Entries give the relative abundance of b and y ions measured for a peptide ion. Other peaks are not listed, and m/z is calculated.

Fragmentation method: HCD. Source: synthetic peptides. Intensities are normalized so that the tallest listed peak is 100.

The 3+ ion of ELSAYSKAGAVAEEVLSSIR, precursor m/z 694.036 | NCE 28
Mz 175.119 Int 8 = y1;
Mz 243.134 Int 23 = b2;
Mz 288.203 Int 6 = y2;
Mz 330.166 Int 5 = b3;
Mz 337.713 Int 1 = y6++;
Mz 375.235 Int 26 = y3;
Mz 401.203 Int 4 = b4;
Mz 462.267 Int 86 = y4;
Mz 539.282 Int 4 = b11++;
Mz 564.266 Int 4 = b5;
Mz 574.801 Int 5 = b12++;
Mz 575.351 Int 100 = y5;
Mz 639.322 Int 11 = b13++;
Mz 651.298 Int 2 = b6;
Mz 674.420 Int 56 = y6;
Mz 703.844 Int 22 = b14++;
Mz 715.404 Int 7 = y14++;
Mz 753.378 Int 4 = b15++;
Mz 758.920 Int 13 = y15++;
Mz 803.462 Int 46 = y7;
Mz 840.452 Int 22 = y16++;
Mz 875.970 Int 13 = y17++;
Mz 907.452 Int 2 = b9;
Mz 919.486 Int 78 = y18++;
Mz 932.505 Int 40 = y8;
Mz 978.489 Int 12 = b10;
Mz 1003.542 Int 34 = y9;
Mz 1077.557 Int 13 = b11;
Mz 1102.610 Int 6 = y10;
Mz 1148.595 Int 6 = b12;
Mz 1230.669 Int 5 = y12;
Mz 1277.637 Int 4 = b13;
Mz 1301.706 Int 7 = y13;
Mz 1406.680 Int 5 = b14

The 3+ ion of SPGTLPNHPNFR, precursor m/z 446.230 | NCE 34
Mz 175.119 Int 5 = y1;
Mz 185.092 Int 14 = b2;
Mz 242.114 Int 4 = b3;
Mz 267.145 Int 12 = y4++;
Mz 322.187 Int 3 = y2;
Mz 335.675 Int 15 = y5++;
Mz 343.161 Int 2 = b4;
Mz 392.696 Int 6 = y6++;
Mz 436.230 Int 8 = y3;
Mz 441.222 Int 69 = y7++;
Mz 456.245 Int 2 = b5;
Mz 497.764 Int 14 = y8++;
Mz 533.283 Int 100 = y4;
Mz 548.288 Int 4 = y9++;
Mz 576.799 Int 23 = y10++;
Mz 625.325 Int 2 = y11++;
Mz 670.342 Int 18 = y5;
Mz 784.385 Int 11 = y6;
Mz 881.438 Int 53 = y7;
Mz 994.522 Int 1 = y8

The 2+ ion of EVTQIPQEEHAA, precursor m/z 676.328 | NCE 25
Mz 229.118 Int 5 = b2;
Mz 298.151 Int 2 = y3;
Mz 330.166 Int 2 = b3;
Mz 391.177 Int 2 = y7++;
Mz 427.194 Int 2 = y4;
Mz 458.225 Int 15 = b4;
Mz 556.236 Int 2 = y5;
Mz 562.273 Int 8 = y10++;
Mz 571.309 Int 16 = b5;
Mz 684.295 Int 1 = y6;
Mz 781.348 Int 100 = y7;
Mz 894.432 Int 14 = y8;
Mz 1022.490 Int 3 = y9;
Mz 1123.538 Int 7 = y10

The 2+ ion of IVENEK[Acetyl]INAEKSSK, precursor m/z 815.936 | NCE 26
Mz 213.160 Int 34 = b2;
Mz 234.145 Int 8 = y2;
Mz 321.177 Int 25 = y3;
Mz 449.272 Int 15 = y4;
Mz 456.245 Int 5 = b4;
Mz 578.314 Int 6 = y5;
Mz 585.288 Int 6 = b5;
Mz 645.338 Int 44 = y11++;
Mz 649.352 Int 14 = y6;
Mz 709.860 Int 100 = y12++;
Mz 755.393 Int 16 = b6;
Mz 759.394 Int 30 = y13++;
Mz 763.394 Int 51 = y7;
Mz 868.477 Int 7 = b7;
Mz 876.479 Int 45 = y8;
Mz 1046.584 Int 45 = y9;
Mz 1175.627 Int 19 = y10;
Mz 1397.727 Int 5 = b12;
Mz 1418.712 Int 33 = y12

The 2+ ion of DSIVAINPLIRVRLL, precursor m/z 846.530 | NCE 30
Mz 132.102 Int 2 = y1;
Mz 203.066 Int 2 = b2;
Mz 245.186 Int 3 = y2;
Mz 316.150 Int 13 = b3;
Mz 401.287 Int 2 = y3;
Mz 415.219 Int 10 = b4;
Mz 486.256 Int 16 = b5;
Mz 490.342 Int 6 = y8++;
Mz 500.355 Int 3 = y4;
Mz 547.364 Int 4 = y9++;
Mz 599.340 Int 3 = b6;
Mz 603.906 Int 4 = y10++;
Mz 639.424 Int 7 = y11++;
Mz 656.457 Int 1 = y5;
Mz 688.959 Int 5 = y12++;
Mz 713.383 Int 1 = b7;
Mz 724.441 Int 17 = b13++;
Mz 745.501 Int 2 = y13++;
Mz 780.983 Int 6 = b14++;
Mz 789.017 Int 100 = y14++;
Mz 979.677 Int 5 = y8;
Mz 1093.720 Int 5 = y9;
Mz 1206.804 Int 3 = y10;
Mz 1376.910 Int 2 = y12

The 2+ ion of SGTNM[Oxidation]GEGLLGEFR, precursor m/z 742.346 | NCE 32
Mz 145.061 Int 6 = b2;
Mz 175.119 Int 14 = y1;
Mz 246.108 Int 8 = b3;
Mz 322.187 Int 47 = y2;
Mz 360.151 Int 6 = b4;
Mz 451.230 Int 9 = y3;
Mz 507.187 Int 9 = b5;
Mz 508.251 Int 78 = y4;
Mz 562.774 Int 2 = y10++;
Mz 619.795 Int 4 = y11++;
Mz 621.336 Int 60 = y5;
Mz 670.319 Int 2 = y12++;
Mz 734.420 Int 15 = y6;
Mz 750.272 Int 1 = b8;
Mz 791.441 Int 90 = y7;
Mz 863.356 Int 2 = b9;
Mz 920.484 Int 23 = y8;
Mz 977.505 Int 100 = y9;
Mz 1124.541 Int 17 = y10;
Mz 1238.583 Int 5 = y11

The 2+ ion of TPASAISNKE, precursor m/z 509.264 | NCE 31
Mz 148.060 Int 12 = y1;
Mz 199.108 Int 60 = b2;
Mz 270.145 Int 33 = b3;
Mz 276.155 Int 28 = y2;
Mz 357.177 Int 11 = b4;
Mz 390.198 Int 24 = y3;
Mz 428.214 Int 24 = b5;
Mz 458.740 Int 100 = y9++;
Mz 477.230 Int 63 = y4;
Mz 541.298 Int 18 = b6;
Mz 590.314 Int 28 = y5;
Mz 661.352 Int 33 = y6;
Mz 748.384 Int 88 = y7;
Mz 819.421 Int 87 = y8;
Mz 916.473 Int 20 = y9

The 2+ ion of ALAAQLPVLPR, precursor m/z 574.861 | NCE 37
Mz 175.119 Int 4 = y1;
Mz 185.128 Int 51 = b2;
Mz 256.166 Int 37 = b3;
Mz 272.172 Int 18 = y2;
Mz 291.192 Int 6 = y5++;
Mz 327.203 Int 9 = b4;
Mz 385.256 Int 6 = y3;
Mz 455.261 Int 5 = b5;
Mz 484.324 Int 3 = y4;
Mz 568.345 Int 1 = b6;
Mz 581.377 Int 100 = y5;
Mz 694.461 Int 25 = y6;
Mz 822.520 Int 20 = y7;
Mz 893.557 Int 17 = y8;
Mz 964.594 Int 20 = y9

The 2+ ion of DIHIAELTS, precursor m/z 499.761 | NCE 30
Mz 106.050 Int 57 = y1;
Mz 207.098 Int 75 = y2;
Mz 229.118 Int 71 = b2;
Mz 240.134 Int 2 = b4++;
Mz 340.174 Int 4 = b6++;
Mz 366.177 Int 57 = b3;
Mz 396.716 Int 1 = b7++;
Mz 447.240 Int 11 = b8++;
Mz 479.261 Int 40 = b4;
Mz 550.298 Int 28 = b5;
Mz 679.341 Int 100 = b6;
Mz 792.425 Int 44 = b7;
Mz 893.473 Int 4 = b8

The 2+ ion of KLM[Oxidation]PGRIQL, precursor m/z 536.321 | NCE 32
Mz 132.102 Int 12 = y1;
Mz 242.186 Int 9 = b2;
Mz 260.160 Int 6 = y2;
Mz 342.214 Int 4 = y6++;
Mz 389.222 Int 8 = b3;
Mz 415.731 Int 4 = y7++;
Mz 470.773 Int 10 = b8++;
Mz 586.367 Int 3 = y5;
Mz 683.420 Int 100 = y6;
Mz 812.481 Int 15 = b7;
Mz 830.455 Int 37 = y7;
Mz 943.539 Int 25 = y8